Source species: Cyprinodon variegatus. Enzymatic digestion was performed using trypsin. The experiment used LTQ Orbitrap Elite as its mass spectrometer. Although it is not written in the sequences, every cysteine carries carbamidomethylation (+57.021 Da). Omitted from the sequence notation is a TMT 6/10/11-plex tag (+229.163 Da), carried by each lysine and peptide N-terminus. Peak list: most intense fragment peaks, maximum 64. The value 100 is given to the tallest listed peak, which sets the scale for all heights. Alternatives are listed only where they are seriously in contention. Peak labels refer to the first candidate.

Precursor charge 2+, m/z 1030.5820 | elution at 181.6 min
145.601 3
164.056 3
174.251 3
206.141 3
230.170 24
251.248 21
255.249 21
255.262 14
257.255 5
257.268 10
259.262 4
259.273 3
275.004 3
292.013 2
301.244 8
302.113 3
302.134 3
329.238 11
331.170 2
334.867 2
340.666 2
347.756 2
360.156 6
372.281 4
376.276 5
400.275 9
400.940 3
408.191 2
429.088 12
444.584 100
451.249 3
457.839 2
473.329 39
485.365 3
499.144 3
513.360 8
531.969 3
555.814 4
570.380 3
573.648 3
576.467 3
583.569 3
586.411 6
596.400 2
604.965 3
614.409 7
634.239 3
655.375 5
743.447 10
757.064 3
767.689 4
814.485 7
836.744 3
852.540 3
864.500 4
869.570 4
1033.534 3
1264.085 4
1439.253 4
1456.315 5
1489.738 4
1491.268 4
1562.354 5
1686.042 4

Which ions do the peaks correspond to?
- y1 +K, 376.276
- y2 +P, 473.329
- y3 +I, 586.411
- b1 +V, 329.238
- b2 +A, 400.275
- b3 +L, 513.360
- b4 +T, 614.409
- b5 +E, 743.447
- b6 +A, 814.485
- b4-H2O, 596.400
- a1, 301.244
- a2, 372.281
- a3, 485.365
- internal TEA, 302.134
- internal DPF, 360.156
- tag ion, 230.170

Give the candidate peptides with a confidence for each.
VALTEAWDPFDIPK
Confidence in the match: very strong, 99%